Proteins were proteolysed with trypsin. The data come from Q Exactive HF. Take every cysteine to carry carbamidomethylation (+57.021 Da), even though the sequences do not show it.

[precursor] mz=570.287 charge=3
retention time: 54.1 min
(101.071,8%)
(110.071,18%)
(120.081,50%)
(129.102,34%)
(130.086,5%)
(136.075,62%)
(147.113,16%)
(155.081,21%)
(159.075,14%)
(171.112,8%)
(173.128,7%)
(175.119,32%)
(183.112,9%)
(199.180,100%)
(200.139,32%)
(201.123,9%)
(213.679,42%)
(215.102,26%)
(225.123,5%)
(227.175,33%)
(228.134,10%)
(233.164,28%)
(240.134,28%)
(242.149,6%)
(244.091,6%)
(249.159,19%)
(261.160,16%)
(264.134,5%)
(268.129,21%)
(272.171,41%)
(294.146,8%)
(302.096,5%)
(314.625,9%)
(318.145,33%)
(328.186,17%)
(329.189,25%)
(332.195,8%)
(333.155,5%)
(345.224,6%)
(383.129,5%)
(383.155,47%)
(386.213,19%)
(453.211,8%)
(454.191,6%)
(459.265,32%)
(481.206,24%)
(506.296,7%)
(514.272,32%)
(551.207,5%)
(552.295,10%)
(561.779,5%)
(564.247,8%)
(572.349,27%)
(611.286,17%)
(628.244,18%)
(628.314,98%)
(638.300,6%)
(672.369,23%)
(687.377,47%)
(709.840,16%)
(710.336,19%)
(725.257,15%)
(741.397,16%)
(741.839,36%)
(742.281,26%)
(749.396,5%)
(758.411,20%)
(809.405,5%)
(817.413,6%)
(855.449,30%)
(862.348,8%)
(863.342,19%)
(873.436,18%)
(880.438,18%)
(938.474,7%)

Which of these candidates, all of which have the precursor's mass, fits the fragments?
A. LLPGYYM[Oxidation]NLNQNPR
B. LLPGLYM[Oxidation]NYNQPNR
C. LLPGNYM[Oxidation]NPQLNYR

A
Matched b and y ions stand at 9 for A, 7 for B and 3 for C.

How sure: 0.99
What each peak is: a2 (199.18); y5 (628.31); immonium Y (136.08); y2 (272.17); y12 2+ (741.84); b2 (227.18); PGY internal (318.15); y1 (175.12); y4 (514.27); y7 (855.45); PGYYM[Oxidation]N internal (742.28); PGYY internal (481.21); y3 (386.21); y12-CH4SO 2+ isotope (710.34); PGYYM[Oxidation] internal (628.24); y5-NH3 (611.29); y12-CH4SO 2+ (709.84); y6 (741.40); immonium Q (101.07); y8-CH4SO (938.47)